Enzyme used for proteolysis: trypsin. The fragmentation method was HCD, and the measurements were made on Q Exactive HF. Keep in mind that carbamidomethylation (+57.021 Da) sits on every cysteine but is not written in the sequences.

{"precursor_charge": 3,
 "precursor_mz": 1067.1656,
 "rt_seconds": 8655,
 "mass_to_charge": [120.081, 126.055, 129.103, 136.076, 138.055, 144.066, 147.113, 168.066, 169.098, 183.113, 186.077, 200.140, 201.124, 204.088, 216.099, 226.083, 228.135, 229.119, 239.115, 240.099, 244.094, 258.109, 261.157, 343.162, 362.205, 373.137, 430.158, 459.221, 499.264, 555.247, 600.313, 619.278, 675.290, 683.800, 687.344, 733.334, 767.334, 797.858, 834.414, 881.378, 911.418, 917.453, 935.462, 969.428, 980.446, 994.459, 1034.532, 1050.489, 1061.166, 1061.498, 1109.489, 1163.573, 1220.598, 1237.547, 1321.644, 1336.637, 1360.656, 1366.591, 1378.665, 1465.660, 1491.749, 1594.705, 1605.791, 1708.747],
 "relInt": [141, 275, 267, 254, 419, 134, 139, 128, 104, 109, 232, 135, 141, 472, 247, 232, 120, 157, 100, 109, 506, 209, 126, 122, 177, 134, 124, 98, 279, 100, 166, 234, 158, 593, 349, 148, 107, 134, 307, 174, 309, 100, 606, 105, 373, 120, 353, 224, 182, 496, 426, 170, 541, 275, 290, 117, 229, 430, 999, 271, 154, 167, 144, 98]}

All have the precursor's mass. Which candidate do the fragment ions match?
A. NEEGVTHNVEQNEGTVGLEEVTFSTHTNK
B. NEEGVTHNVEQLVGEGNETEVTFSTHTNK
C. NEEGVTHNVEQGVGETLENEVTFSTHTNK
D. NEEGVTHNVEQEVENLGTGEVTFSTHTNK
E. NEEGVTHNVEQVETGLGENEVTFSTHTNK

Which one? D, NEEGVTHNVEQEVENLGTGEVTFSTHTNK.

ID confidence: 99%
Fragment matches: 1378.665 y13; 935.462 y8; 683.800 b12 2+; 1220.598 y11; 244.094 b2; 1061.498 precursor-NH3 3+; 1366.591 b12; 1109.489 b10; 980.446 b9; 1034.532 y9; 687.344 y6; 911.418 b16 2+; 834.414 y7; 1321.644 y12; 499.264 y4; 1237.547 b11; 1465.660 b13; 129.103 y1-H2O; 216.099 a2; 619.278 b11 2+; 226.083 b2-H2O; 1360.656 y13-H2O; 258.109 EQ internal; 1061.166 precursor-H2O 3+; 362.205 y3; 881.378 b8; 1163.573 y10; 1594.705 b14; 600.313 y5; 675.290 b12-NH3 2+; 229.119 VE internal; 1491.749 y14; 733.334 b13 2+; 1605.791 y15; 120.081 immonium F; 201.124 VT internal; 147.113 y1; 200.140 NL-CO internal; 373.137 b3; 797.858 b14 2+; 261.157 y2; 430.158 b4; 343.162 NVE internal; 228.135 NL internal; 240.099 EQ-H2O internal; 183.113 VT-H2O internal; 767.334 b7; 917.453 y17 2+; 239.115 TH internal; 555.247 b10 2+; 1708.747 b15